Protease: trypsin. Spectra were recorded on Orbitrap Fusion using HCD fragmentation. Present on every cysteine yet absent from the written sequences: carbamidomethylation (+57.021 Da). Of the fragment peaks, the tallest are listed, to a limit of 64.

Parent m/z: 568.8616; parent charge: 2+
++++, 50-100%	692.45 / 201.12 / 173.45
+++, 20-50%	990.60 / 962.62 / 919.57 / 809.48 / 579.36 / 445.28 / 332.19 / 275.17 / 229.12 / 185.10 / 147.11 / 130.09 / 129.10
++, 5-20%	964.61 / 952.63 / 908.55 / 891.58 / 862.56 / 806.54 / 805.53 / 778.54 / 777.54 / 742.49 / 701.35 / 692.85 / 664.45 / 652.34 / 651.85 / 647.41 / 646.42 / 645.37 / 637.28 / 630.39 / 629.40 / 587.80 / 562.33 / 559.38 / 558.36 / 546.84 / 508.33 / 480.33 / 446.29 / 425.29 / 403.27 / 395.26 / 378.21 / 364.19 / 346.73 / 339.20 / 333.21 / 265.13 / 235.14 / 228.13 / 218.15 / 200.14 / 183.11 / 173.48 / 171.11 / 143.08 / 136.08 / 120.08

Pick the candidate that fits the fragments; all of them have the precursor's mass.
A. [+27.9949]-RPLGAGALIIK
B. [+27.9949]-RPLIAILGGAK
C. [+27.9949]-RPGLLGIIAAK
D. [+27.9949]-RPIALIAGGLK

[+27.9949]-RPLIAILGGAK, labeled B.

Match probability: 90%
Interpreted peaks: 147.11 -> y1, 218.15 -> y2, 275.17 -> y3, 332.19 -> y4, 445.28 -> y5, 558.36 -> y6, 629.40 -> y7, 742.49 -> y8, 952.63 -> y10, 185.10 -> b1, 508.33 -> b4, 579.36 -> b5, 692.45 -> b6, 346.73 -> b6++, 805.53 -> b7, 403.27 -> b7++, 862.56 -> b8, 919.57 -> b9, 990.60 -> b10, 129.10 -> y1-H2O, 130.09 -> y1-NH3, 200.14 -> y2-H2O, 201.12 -> y2-NH3, 265.13 -> b2-NH3, 378.21 -> b3-NH3, 562.33 -> b5-NH3, 480.33 -> a4, 664.45 -> a6, 891.58 -> a9, 962.62 -> a10, 171.11 -> int. LG, 228.13 -> int. LGG